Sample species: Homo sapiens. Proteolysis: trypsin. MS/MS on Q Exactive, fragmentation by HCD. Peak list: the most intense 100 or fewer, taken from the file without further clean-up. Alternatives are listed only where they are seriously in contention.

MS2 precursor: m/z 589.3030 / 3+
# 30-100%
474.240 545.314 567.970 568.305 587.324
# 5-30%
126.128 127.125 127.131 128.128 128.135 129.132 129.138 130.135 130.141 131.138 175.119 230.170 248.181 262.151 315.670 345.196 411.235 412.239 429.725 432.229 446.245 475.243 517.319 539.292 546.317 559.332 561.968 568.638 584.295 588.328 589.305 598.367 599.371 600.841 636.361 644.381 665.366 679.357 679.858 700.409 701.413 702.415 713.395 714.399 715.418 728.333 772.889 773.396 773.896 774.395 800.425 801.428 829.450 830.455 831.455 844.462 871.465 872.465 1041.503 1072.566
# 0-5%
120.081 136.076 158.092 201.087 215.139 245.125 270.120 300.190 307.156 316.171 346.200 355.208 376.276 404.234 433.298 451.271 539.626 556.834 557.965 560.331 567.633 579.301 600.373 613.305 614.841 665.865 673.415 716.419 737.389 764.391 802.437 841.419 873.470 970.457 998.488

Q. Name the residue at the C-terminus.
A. R (arginine).

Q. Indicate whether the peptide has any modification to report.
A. Yes: a TMT 6/10/11-plex tag on the N-terminus and oxidation on M11.

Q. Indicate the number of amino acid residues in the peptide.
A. A total of 13 residues.

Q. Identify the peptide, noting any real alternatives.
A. [TMT6plex]-DSIVAELDREM[Oxidation]SR
Confidence: confident

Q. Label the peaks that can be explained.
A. y1 = 175.12 | y2 = 262.15 | b1 = 345.20 | b2 = 432.23 | b3 = 545.31 | b4 = 644.38 | b5 = 715.42 | b6 = 844.46 | b8 = 1072.57 | b9^2 = 614.84 | b10^2 = 679.36 | y1-NH3 = 158.09 | y2-NH3 = 245.13 | a2 = 404.23 | a3 = 517.32 | p-CH4SO^3 = 567.97 | p^3 = 589.31 | internal SIV = 300.19 | tag ion = 230.17 | reporter = 126.13 | reporter = 127.13 | reporter = 127.13 | reporter = 128.13 | reporter = 128.14 | reporter = 129.13 | reporter = 129.14 | reporter = 130.14 | reporter = 130.14 | reporter = 131.14 | b1 iso1 = 346.20 | b3 iso1 = 546.32 | p-CH4SO^3 iso1 = 568.31 | p-CH4SO^3 iso2 = 568.64 | b10^2 iso1 = 679.86 | b5 iso1 = 716.42

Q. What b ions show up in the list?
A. b1, b2, b3, b4, b5, b6, b8, b9 and b10.

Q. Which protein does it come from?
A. Coatomer subunit epsilon (COPE, O14579), residues 98 to 110.

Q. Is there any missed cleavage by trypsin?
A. The count is 1, after R9.